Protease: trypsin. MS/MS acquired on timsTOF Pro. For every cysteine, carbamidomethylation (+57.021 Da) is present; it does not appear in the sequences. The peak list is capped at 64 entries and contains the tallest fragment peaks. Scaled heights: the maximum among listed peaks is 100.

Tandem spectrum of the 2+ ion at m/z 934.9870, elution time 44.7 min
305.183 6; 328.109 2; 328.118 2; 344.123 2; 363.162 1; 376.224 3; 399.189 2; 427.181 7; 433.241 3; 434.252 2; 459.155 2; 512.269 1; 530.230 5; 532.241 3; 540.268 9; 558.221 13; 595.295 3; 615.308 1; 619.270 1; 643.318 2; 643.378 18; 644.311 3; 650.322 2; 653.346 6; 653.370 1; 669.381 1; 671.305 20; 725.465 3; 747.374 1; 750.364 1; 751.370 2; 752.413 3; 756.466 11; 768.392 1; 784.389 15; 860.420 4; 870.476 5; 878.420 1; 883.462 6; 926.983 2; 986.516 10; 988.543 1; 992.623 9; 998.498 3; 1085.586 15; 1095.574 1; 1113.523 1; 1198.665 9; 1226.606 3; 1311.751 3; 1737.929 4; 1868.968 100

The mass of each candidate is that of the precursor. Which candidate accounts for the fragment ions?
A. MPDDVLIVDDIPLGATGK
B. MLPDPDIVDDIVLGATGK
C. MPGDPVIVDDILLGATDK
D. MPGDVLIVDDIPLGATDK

Choice A, MPDDVLIVDDIPLGATGK. Matches among the b and y ions: 19 for A, 5 for B, 1 for C and 1 for D.

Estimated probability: 0.99
Fragment annotation: 1868.968 -> precursor; 671.305 -> b6; 643.378 -> y7; 784.389 -> b7; 1085.586 -> y11; 558.221 -> b5; 756.466 -> y8; 986.516 -> y10; 1198.665 -> y12; 540.268 -> internal-PDDVL; 427.181 -> internal-PDDV; 883.462 -> b8; 305.183 -> y3; 530.230 -> a5; 1737.929 -> y17; 998.498 -> b9; 376.224 -> y4; 1226.606 -> b11; 433.241 -> y5; 1311.751 -> y13; 643.318 -> a6; 459.155 -> b4; 344.123 -> b3; 1113.523 -> b10